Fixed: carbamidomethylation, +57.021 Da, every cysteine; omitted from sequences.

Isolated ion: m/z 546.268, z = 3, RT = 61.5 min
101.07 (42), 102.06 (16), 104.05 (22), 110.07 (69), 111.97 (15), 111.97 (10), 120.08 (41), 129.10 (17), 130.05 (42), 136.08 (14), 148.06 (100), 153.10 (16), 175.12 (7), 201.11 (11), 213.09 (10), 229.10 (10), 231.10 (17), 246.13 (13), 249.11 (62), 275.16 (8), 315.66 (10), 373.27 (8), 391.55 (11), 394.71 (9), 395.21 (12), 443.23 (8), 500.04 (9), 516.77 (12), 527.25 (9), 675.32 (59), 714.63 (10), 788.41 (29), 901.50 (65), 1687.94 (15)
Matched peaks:
ion	m/z
immonium Q	101.07
immonium E	102.06
immonium M	104.05
immonium H	110.07
immonium F	120.08
y1-H2O	130.05
y1	148.06
int. MP-CO	201.11
int. MP	229.10
y2-H2O	231.10
y2	249.11
b6²⁺	394.71
b8²⁺	516.77
b5	675.32
b6	788.41
b7	901.50
Likeliest peptide: KDFFHIIMPMQTE
Estimated confidence: 99%
Other candidates: none close
PTMs: none | Chemical formula: C75H113N17O20S2 | Calculated mass: 1635.7789 Da | Intensity explained: 75% | Bond coverage: 6 of 12 | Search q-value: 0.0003

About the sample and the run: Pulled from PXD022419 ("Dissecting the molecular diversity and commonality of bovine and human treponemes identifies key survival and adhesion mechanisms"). Sample conditions: organism: Treponema pedis; material: cell pellet. Proteins were proteolysed with trypsin. Mass spectrometer used: Q Exactive.